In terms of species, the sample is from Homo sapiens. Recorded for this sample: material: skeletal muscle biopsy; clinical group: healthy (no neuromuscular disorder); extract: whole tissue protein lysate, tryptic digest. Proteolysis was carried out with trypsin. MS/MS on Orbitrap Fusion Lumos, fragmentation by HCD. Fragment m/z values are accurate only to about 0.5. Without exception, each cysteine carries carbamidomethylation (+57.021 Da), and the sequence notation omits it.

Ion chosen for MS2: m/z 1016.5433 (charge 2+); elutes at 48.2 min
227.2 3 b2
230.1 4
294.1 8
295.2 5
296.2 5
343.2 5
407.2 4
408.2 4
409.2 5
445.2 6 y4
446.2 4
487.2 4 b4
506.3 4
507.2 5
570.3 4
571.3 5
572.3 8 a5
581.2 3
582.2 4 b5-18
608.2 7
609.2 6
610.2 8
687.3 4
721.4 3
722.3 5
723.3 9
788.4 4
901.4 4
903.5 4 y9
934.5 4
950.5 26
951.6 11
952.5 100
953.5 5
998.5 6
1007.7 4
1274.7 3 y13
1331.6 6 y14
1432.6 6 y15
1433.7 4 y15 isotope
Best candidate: LIMELTGGGQESSGLNLGKK
Confidence: 90%
Chemical formula: C86H150N24O30S | Precursor error: +2.5 ppm | Explained intensity: 15% | Backbone bonds with an ion: 7 of 19 | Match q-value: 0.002 | From protein: Myozenin-1 (MYOZ1, Q9NP98) | Protein's organism: Homo sapiens | Observed mass: 2031.072 Da | Order not shown by the fragments: M3-E4, G8-E11, S12-N16, L17-K20